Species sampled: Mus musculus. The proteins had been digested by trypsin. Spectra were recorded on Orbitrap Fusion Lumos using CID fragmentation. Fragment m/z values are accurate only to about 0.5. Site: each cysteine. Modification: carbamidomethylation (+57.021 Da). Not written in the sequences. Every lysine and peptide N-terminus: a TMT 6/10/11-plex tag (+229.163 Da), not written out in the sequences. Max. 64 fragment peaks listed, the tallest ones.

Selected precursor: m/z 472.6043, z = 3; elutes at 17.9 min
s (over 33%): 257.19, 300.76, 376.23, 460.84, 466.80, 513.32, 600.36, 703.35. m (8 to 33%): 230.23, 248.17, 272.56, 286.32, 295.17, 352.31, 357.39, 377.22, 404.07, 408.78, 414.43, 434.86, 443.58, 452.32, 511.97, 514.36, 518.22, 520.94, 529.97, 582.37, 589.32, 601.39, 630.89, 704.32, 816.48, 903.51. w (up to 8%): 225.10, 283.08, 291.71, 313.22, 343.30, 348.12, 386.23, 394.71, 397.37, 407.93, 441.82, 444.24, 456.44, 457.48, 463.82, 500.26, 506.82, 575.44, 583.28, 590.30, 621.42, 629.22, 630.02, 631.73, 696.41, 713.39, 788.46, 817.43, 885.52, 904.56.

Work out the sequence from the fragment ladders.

The precursor is at m/z 472.6043, its charge is 3+, and its neutral mass is 1414.791 Da.

y series, C-terminal residue first, counted from water plus a proton (19.018):
y1 376.23: +357.21 = K(+229.16)
y2 513.32: +137.09 = H
y3 600.36: +87.04 = S
y4 713.39: +113.03 = L/I
Between the last y ion and the whole peptide (MH+): 702.41 = a gap, left open

The b series goes from the N-terminus, and its starting value is a proton (1.007):
b? 518.22: +517.21 = a gap consistent with C(+57.02) + Q, after taking off the terminal +229.16
b? 589.32: +71.10 = A
b? 703.35: +114.03 = N
b? 816.48: +113.13 = L/I
b? 903.51: +87.03 = S
The whole peptide (MH+ - H2O) lies 494.28 above the last b ion, matching a gap consistent with H + K(+229.16)

Result: [gap 517.21]ANLSHK, incomplete where a mass is shown. L = Leu or Ile.

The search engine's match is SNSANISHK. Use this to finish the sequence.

[+229.1629]-SNS weighs 517.270, for the gap of 517.21.
Calculated mass 1414.793 Da; observed 1414.791 Da.

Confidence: 0.95
Peak identities:
* 257.19 = y2++
* 286.32 = b4-H2O++
* 295.17 = b4++
* 352.31 = b5++
* 357.39 = y4++
* 376.23 = y1+
* 377.22 = y1+ iso1
* 408.78 = b6++
* 414.43 = y5++
* 452.32 = b7++
* 466.80 = precursor-H2O+++
* 500.26 = b3-H2O+
* 511.97 = b8-H2O++
* 513.32 = y2+
* 514.36 = y2+ iso1
* 518.22 = b3+
* 520.94 = b8++
* 582.37 = y3-H2O+
* 583.28 = y3-H2O+ iso1
* 589.32 = b4+
* 590.30 = b4+ iso1
* 600.36 = y3+
* 601.39 = y3+ iso1
* 696.41 = y4-NH3+
* 703.35 = b5+
* 704.32 = b5+ iso1
* 713.39 = y4+
* 816.48 = b6+
* 817.43 = b6+ iso1
* 903.51 = b7+
* 904.56 = b7+ iso1